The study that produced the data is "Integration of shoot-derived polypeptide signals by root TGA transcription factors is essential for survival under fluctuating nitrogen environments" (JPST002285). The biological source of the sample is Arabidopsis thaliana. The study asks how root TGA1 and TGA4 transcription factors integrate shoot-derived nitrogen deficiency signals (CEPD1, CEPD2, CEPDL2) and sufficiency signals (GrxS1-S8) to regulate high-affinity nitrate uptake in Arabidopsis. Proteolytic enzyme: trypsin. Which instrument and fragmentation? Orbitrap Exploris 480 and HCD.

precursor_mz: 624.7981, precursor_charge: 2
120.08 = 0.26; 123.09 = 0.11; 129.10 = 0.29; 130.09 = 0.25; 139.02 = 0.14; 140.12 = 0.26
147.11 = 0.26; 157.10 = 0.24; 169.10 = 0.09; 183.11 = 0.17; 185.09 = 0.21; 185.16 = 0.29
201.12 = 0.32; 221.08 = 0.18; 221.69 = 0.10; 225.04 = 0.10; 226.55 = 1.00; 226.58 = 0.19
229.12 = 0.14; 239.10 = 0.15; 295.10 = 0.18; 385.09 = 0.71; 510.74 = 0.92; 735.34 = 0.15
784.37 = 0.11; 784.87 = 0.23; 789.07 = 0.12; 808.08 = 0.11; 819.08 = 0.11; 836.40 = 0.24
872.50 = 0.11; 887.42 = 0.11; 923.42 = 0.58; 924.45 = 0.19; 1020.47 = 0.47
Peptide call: IDPSTNC[+57.0215]NSIK - almost certain, 99%
Chemical formula: C50H85N15O20S; Theoretical neutral mass: 1247.5816 Da; Share of listed intensity explained: 40%; Bonds covered: 5 of 10
Matched peaks: 147.11 = y1 | 735.34 = y6 | 836.40 = y7 | 923.42 = y8 | 1020.47 = y9 | 510.74 = y9(2+) | 229.12 = b2 | 129.10 = y1-18 | 130.09 = y1-17 | 201.12 = a2